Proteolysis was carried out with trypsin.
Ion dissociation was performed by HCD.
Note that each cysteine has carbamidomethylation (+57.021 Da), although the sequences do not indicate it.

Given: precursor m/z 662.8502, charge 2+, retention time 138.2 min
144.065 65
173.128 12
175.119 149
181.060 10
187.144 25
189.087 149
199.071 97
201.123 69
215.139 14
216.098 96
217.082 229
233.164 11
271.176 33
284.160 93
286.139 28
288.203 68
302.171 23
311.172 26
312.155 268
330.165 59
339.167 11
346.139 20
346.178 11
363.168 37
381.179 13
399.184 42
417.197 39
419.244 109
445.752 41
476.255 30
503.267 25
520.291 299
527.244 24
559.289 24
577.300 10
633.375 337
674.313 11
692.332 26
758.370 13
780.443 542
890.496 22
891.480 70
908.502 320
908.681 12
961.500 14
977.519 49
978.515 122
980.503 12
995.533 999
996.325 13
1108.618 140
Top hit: DTISQFLTMIR
Est. probability: 0.99
Mods: none
Formula: C58H97N15O18S
Calculated mass: 1323.6857 Da
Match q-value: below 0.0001
Protein: Small ribosomal subunit protein uS8 (rpsH, Q6MJ26)
Position in protein: 2-12
Observed mass: 1323.686 Da
Order taken from the database: D1-T2
Peak labels: y1 175.119, y2 288.203, y3 419.244, y4 520.291, y5 633.375, y6 780.443, y7 908.502, y8 995.533, y9 1108.618, b2 217.082, b3 330.165, b4 417.197, y2-NH3 271.176, y4-NH3 503.267, y7-H2O 890.496, y7-NH3 891.480, y7-H2O++ 445.752, y8-H2O 977.519, y8-NH3 978.515, b2-H2O 199.071, b3-H2O 312.155, b4-H2O 399.184, b5-H2O 527.244, b6-H2O 674.313, a2 189.087, a3 302.171, int. IS-CO 173.128, int. TI-CO 187.144, int. IS 201.123, int. TI 215.139, int. SQ 216.098, int. LTM 346.178, int. SQF 363.168